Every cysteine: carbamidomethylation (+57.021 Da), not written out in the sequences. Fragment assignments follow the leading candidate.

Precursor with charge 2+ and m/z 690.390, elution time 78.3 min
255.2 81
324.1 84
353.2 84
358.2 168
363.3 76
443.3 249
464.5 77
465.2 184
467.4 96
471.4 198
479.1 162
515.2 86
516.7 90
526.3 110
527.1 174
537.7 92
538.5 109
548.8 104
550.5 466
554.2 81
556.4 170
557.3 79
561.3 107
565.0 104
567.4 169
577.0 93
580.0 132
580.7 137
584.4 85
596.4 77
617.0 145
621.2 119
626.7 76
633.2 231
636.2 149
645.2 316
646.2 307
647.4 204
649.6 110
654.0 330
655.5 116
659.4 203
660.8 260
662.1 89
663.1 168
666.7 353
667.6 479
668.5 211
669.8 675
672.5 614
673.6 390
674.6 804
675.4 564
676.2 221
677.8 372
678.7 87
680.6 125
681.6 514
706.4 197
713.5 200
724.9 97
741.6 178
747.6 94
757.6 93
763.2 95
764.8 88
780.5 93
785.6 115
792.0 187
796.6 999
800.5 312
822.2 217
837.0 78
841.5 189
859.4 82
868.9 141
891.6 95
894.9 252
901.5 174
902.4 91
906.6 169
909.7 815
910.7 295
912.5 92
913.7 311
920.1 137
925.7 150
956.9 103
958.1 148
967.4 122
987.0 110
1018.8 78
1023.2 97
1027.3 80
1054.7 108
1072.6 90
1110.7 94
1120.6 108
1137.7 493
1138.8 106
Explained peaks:
353.2,y3
358.2,b3
467.4,y4
471.4,b4
556.4,a5
584.4,b5
667.6,y6
668.5,y6 M+1
681.6,precursor-H2O 2+
713.5,b6
796.6,y7
800.5,b7
909.7,y8
910.7,y8 M+1
913.7,b8
1137.7,y10
1138.8,y10 M+1
Interpretation: LEDILESINSIK[Label:13C(6)] (very strong)
Elemental formula: C54[13C]6H104N14O22; Intensity explained: 28%; Backbone bonds with an ion: 8 of 11; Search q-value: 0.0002; Taxon: Mus musculus; Neutral mass: 1378.765 Da; Order taken from the database: L1-E2, S10-K12

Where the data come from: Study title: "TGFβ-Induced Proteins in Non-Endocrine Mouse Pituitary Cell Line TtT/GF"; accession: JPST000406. Biological source: Mus musculus. The peptides come from proteins digested with trypsin. Tandem mass spectra were obtained on LTQ Orbitrap. MS2 resolution: low (0.5 m/z tolerance).